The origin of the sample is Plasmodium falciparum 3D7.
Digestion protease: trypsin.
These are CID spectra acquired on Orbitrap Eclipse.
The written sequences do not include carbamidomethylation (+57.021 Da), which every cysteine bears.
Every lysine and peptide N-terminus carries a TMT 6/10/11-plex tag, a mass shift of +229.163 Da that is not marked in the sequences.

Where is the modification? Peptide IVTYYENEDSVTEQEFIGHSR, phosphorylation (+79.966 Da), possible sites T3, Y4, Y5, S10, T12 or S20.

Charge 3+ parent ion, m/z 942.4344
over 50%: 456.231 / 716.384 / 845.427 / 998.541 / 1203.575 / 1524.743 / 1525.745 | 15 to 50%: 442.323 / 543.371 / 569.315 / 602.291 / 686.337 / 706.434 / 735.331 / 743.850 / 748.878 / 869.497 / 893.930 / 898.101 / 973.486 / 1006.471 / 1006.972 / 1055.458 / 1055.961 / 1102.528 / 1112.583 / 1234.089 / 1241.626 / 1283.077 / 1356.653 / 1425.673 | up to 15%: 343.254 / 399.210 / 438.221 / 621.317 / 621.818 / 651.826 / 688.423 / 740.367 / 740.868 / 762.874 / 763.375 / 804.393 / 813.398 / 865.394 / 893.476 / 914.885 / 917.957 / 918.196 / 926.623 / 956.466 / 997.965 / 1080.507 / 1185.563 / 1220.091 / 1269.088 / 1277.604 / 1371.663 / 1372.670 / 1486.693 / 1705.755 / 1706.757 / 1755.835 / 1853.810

The modified site is S10, giving IVTYYENEDS[+79.9663]VTEQEFIGHSR. It is S10, and not T12, that fits y10^2 at 602.291, y11^2 at 651.826 and y10 at 1203.575. Judged by b5 at 869.497, b6 at 998.541 and b8 at 1241.626, the fit is to S10 and not to Y5. A fit to b5 at 869.497, b6 at 998.541 and b8 at 1241.626 is obtained with S10 and not with Y4.

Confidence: 99%
Peak annotations: 456.231 = y4, 998.541 = b6, 1203.575 = y10, 1525.745 = b11-98 13C, 716.384 = y6, 1524.743 = b11-98, 845.427 = y7, 869.497 = b5, 1241.626 = b8, 1356.653 = b9, 706.434 = b4, 569.315 = y5, 973.486 = y8, 1102.528 = y9, 602.291 = y10^2, 1112.583 = b7, 686.337 = y12-98^2, 735.331 = y12^2, 1425.673 = b10-98, 743.850 = y13-98^2, 543.371 = b3, 442.323 = b2, 399.210 = y3, 865.394 = y15-98^2, 1486.693 = y13-98, 1185.563 = y10-18, 688.423 = b4-18, 1706.757 = b12-18 13C, 343.254 = b1, 956.466 = y8-17, 1705.755 = b12-18, 438.221 = y4-18, 1372.670 = y12-98 13C, 651.826 = y11^2, 1371.663 = y12-98